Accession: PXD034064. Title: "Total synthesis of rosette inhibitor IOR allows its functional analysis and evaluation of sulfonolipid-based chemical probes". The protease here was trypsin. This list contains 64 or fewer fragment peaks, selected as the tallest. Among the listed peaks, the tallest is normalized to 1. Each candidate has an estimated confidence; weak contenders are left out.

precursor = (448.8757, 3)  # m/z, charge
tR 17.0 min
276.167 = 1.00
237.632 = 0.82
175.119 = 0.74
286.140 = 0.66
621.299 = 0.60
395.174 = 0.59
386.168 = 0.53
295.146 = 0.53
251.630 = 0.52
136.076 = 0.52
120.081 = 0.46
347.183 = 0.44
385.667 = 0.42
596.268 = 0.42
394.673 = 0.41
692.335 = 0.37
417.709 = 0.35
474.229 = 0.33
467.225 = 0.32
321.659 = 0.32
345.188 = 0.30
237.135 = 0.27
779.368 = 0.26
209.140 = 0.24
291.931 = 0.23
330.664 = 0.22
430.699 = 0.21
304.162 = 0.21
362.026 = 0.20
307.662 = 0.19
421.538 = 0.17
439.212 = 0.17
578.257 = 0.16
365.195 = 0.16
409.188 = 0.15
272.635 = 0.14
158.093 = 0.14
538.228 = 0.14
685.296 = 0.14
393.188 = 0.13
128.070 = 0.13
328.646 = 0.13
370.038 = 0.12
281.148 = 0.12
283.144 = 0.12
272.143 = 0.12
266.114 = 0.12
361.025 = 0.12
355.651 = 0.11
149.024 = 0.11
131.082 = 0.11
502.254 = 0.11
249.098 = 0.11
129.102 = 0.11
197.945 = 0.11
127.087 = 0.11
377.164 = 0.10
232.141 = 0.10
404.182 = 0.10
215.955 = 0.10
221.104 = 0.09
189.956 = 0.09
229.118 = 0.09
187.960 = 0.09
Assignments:
175.119 → y1
409.188 → y3
538.228 → y4
685.296 → y5
237.135 → b2
365.195 → b3
502.254 → b4
251.630 → b4^2
295.146 → b5^2
330.664 → b6^2
158.093 → y1-NH3
345.188 → y3-CH4SO
474.229 → y4-CH4SO
621.299 → y5-CH4SO
692.335 → y6-CH4SO
779.368 → y7-CH4SO
347.183 → b3-H2O
286.140 → b5-H2O^2
321.659 → b6-H2O^2
209.140 → a2
120.081 → imm(F)
Proposed peptides:
1) HVQHSAFESM(+15.99)R (confidence 99%)
Mods: oxidation on M10 | Mass error: +0.9 ppm | Explained intensity: 42% | Backbone bonds with an ion: 8 of 10 | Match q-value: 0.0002 | Taxon: Salpingoeca rosetta